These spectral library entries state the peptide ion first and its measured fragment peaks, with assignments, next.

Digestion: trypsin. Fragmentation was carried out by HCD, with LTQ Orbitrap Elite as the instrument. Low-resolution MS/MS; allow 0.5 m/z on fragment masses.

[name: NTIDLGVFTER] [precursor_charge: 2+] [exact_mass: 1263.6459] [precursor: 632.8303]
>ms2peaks
120.11   5 imm F,
129.04   7,
136.03   25,
143.08   15,
147.12   5,
170.02   14,
171.07   15,
175.07   16 y1,
187.19   16,
188.12   36 a2,
189.08   5,
197.13   7,
198.10   21 b2-H2O,
199.13   5,
201.20   6,
215.18   36,
216.14   39 b2,
217.15   9,
218.20   7,
225.11   6,
228.14   5,
229.01   11,
243.10   36,
244.08   8,
249.16   9,
277.13   7,
283.18   8,
284.16   5,
286.03   7,
310.32   7,
311.21   26 b3-H2O,
312.15   8,
329.16   11 b3,
330.15   8,
331.17   7,
338.30   12,
355.14   5,
356.21   12,
390.05   8,
405.11   7 y3,
426.23   11 b4-H2O,
427.19   9,
428.10   7,
444.28   20 b4,
445.22   6 b4 isotope,
446.37   6,
473.80   6,
490.33   5,
501.27   5,
512.23   8,
519.24   5,
535.26   5 y4-NH3,
539.35   6 b5-H2O,
540.22   5,
552.29   39 y4,
553.14   9 y4 isotope,
558.34   7,
559.26   6,
561.19   6,
567.13   8,
572.02   5,
576.73   8,
577.38   18,
589.34   5,
596.32   6 b6-H2O,
597.51   6,
601.49   10,
614.57   6,
615.36   5,
616.39   12,
617.38   5,
623.90   7 parent-H2O²⁺,
630.29   6,
651.37   12 y5,
652.47   7,
676.48   22,
677.41   11,
708.41   78 y6,
709.40   31 y6 isotope,
710.28   6,
717.29   5,
747.44   39,
748.49   10,
821.47   41 y7,
822.46   15 y7 isotope,
823.38   6,
828.03   16,
846.44   6,
876.50   7,
910.54   43,
911.49   17,
936.51   100 y8,
937.57   47 y8 isotope,
938.60   11,
1023.65   19,
1024.59   8,
1049.59   49 y9,
1050.64   31 y9 isotope,
1051.63   12,
1161.58   7
END
How sure: secure, 99%

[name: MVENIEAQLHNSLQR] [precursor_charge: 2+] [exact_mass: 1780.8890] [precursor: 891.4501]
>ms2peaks
175.18   26 y1,
187.09   18,
200.19   12,
201.14   12,
203.13   67 a2,
215.04   20,
216.09   11,
226.03   11,
228.14   14,
229.13   15,
231.17   49 b2,
244.10   29,
258.03   15,
303.17   12 y2,
307.14   56,
329.17   11,
357.11   17,
360.11   27 b3,
428.30   15,
445.49   13,
455.51   31,
456.39   52,
465.42   55,
469.25   12,
471.08   12,
474.26   42 b4,
475.22   20,
479.20   12,
503.31   23 y4,
504.56   14,
534.13   20,
539.29   10,
542.34   14,
543.32   11,
556.42   12,
559.25   18 a5,
560.36   16,
563.48   17,
564.36   11,
570.18   15,
587.24   30 b5,
589.72   24,
593.47   14,
598.74   22,
600.03   12,
602.98   11,
617.34   45 y5,
618.41   17 y5 isotope,
655.15   15,
656.40   11,
678.46   14,
693.55   11,
694.44   24,
695.43   26,
699.42   13 b6-NH3,
703.53   14,
712.11   23 y12²⁺,
712.97   11,
717.37   11,
754.44   89 y6,
755.50   27 y6 isotope,
767.64   41,
768.42   14,
770.34   16 b7-NH3,
776.66   39 y13²⁺,
831.75   19,
850.40   21,
851.45   18,
858.38   11,
859.43   16,
864.54   69,
865.51   44,
866.50   12,
867.50   45 y7,
868.49   26 y7 isotope,
869.61   19,
874.06   20,
882.82   25,
883.46   24,
884.15   14,
888.44   25,
979.57   23,
980.56   14,
995.62   50 y8,
996.56   23 y8 isotope,
1066.63   69 y9,
1067.66   42 y9 isotope,
1068.62   12,
1078.63   11,
1079.68   14,
1165.66   10 b10,
1178.53   15,
1195.65   100 y10,
1196.64   84 y10 isotope,
1197.72   17,
1308.81   15 y11,
1309.77   12 y11 isotope,
1422.81   21 y12,
1551.85   17 y13,
1552.95   17 y13 isotope
END
How sure: secure, 99%

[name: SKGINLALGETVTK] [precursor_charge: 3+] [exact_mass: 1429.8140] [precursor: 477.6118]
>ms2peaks
129.11   21 y1-H2O,
133.07   9,
143.05   9,
147.13   15 y1,
157.04   15,
159.08   8,
171.14   6,
177.15   5,
183.18   10,
185.06   10,
187.14   7,
199.17   12 b2-NH3,
200.09   5,
201.13   6,
248.03   23,
249.17   6,
250.79   7,
270.12   12,
284.82   25,
285.99   6,
288.14   12,
293.26   27,
294.17   5,
296.17   7,
297.41   7,
298.50   15,
299.20   9,
300.07   7,
307.31   16 b6²⁺,
311.39   5,
320.31   10,
327.18   7,
328.49   6,
341.26   6,
342.52   6,
347.20   9 y3,
355.25   6,
358.14   5,
363.27   7,
369.17   11,
370.10   10,
371.14   7,
374.28   11 y7²⁺,
387.29   6,
391.27   10,
392.20   7,
396.26   6,
398.19   8,
402.31   10,
441.20   7,
448.30   20 y4,
450.41   8,
454.35   7,
455.18   7,
460.24   18,
462.33   14,
465.30   9,
468.84   22,
469.97   7,
472.28   13,
482.29   6 b5-H2O,
483.29   19 b5-NH3 or b10-H2O²⁺,
484.26   7,
498.28   8,
500.30   35 b5,
501.24   9 b5 isotope,
516.53   6,
537.37   7,
554.37   8,
555.37   5,
561.48   7,
571.26   13,
577.32   13 y5,
578.27   6 y5 isotope,
585.37   7,
595.36   6 b6-H2O,
596.32   12 b6-NH3,
603.41   13,
605.42   7,
613.39   48 b6,
614.37   20 b6 isotope,
615.32   6,
616.28   6,
634.41   100 y6,
635.37   25 y6 isotope,
636.39   8,
639.37   11,
640.32   7,
666.40   8 b7-H2O,
667.34   10,
682.36   6,
684.41   37 b7,
685.38   12 b7 isotope,
747.47   85 y7,
748.42   29 y7 isotope,
749.51   7,
818.53   14 y8,
819.47   7 y8 isotope,
900.57   7,
995.47   6
END
How sure: secure, 98%

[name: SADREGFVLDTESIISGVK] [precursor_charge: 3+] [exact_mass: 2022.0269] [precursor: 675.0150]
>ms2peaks
171.04   8,
187.06   9,
201.05   8,
217.10   13,
229.13   13,
230.08   9,
231.04   10,
260.23   8,
303.28   9 y3,
304.15   8,
357.11   9,
368.41   19,
373.22   8,
382.28   8 b7²⁺,
390.22   25 y4,
393.07   8,
406.97   8,
415.14   10,
417.60   18,
418.26   11,
419.45   8,
422.72   10,
431.34   18,
432.11   10,
458.36   11,
467.38   8 y9²⁺,
472.30   17,
474.16   11,
488.22   12 b9²⁺,
493.14   8,
498.68   9,
503.35   36 y5,
515.36   10,
517.88   9,
527.06   8,
528.61   9,
539.37   8,
541.49   10,
545.59   16,
570.64   13,
572.30   8,
577.60   9,
596.15   19,
596.98   8,
616.33   26 b6 or y6,
617.21   11,
619.24   14,
625.24   9,
626.66   9,
642.38   8,
657.48   11,
659.51   14,
663.45   10,
669.40   14,
670.23   12,
685.46   10 y7-H2O,
686.36   8,
690.36   9,
703.49   68 y7,
704.46   35,
728.15   9,
735.35   10 a7,
743.48   9,
753.25   10,
756.38   14,
763.36   68 b7,
764.38   21 b7 isotope,
777.44   9,
789.51   8,
802.17   12,
815.77   11,
832.51   44 y8,
833.35   12 y8 isotope,
834.46   12,
840.45   11,
843.53   8,
848.26   8,
862.53   100 b8,
863.39   56 b8 isotope,
864.38   14,
876.66   13,
890.54   8,
901.00   8,
933.59   30 y9,
934.53   24,
950.50   13,
975.49   28 b9,
976.67   15 b9 isotope,
1030.67   28,
1031.54   8,
1048.64   63 y10,
1049.64   19 y10 isotope,
1050.57   10,
1061.36   9,
1090.54   24 b10,
1091.55   12 b10 isotope,
1143.74   9,
1144.65   9,
1161.73   23 y11,
1162.70   12 y11 isotope
END
How sure: secure, 99%

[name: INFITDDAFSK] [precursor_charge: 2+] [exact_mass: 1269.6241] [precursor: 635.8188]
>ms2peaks
120.13   10 imm F,
126.11   3,
129.11   4 y1-H2O,
133.08   5,
136.03   6,
141.09   3,
147.11   7 y1,
159.09   3,
169.01   3,
173.11   3,
183.15   11,
185.14   5,
187.15   14,
199.08   4,
200.16   11 a2,
201.21   3,
211.14   15 b2-NH3,
213.15   7,
215.10   7,
217.13   5 y2-NH3,
228.11   76 b2,
229.12   8,
233.21   11,
234.12   20 y2,
235.06   4,
261.13   4,
262.12   8,
270.15   3,
284.15   5,
310.15   3,
311.20   3,
315.17   3,
327.11   5,
328.20   5,
330.25   13,
345.07   8,
357.27   5 b3-H2O,
358.19   5,
375.18   45 b3,
376.18   8 b3 isotope,
381.22   11 y3,
383.28   3,
403.17   6,
412.24   3,
413.36   4,
425.30   3,
426.22   3,
439.41   3,
442.11   4,
443.22   22,
444.13   13,
445.10   3,
452.28   10 y4,
454.12   3,
471.21   3 b4-NH3,
483.39   3,
488.40   4 b4,
513.06   5,
513.85   4,
522.22   3,
525.51   3,
527.88   4,
542.23   3,
550.36   6,
557.28   3,
559.41   3,
567.27   14 y5,
568.24   4 y5 isotope,
579.23   4,
596.34   3,
600.82   5,
609.30   5,
612.50   3,
617.14   5,
618.21   7,
624.21   3,
627.01   4,
663.37   4,
682.36   12 y6,
683.39   6 y6 isotope,
695.40   3,
696.40   3,
713.40   4,
714.45   3,
764.46   4,
765.38   6 y7-H2O,
783.40   100 y7,
784.36   25 y7 isotope,
785.43   3,
789.66   3,
808.59   4,
896.46   47 y8,
897.38   24 y8 isotope,
898.40   5,
1043.57   62 y9,
1044.55   30 y9 isotope,
1053.57   3,
1140.72   3,
1157.59   17 y10,
1158.65   7 y10 isotope
END
How sure: secure, 99%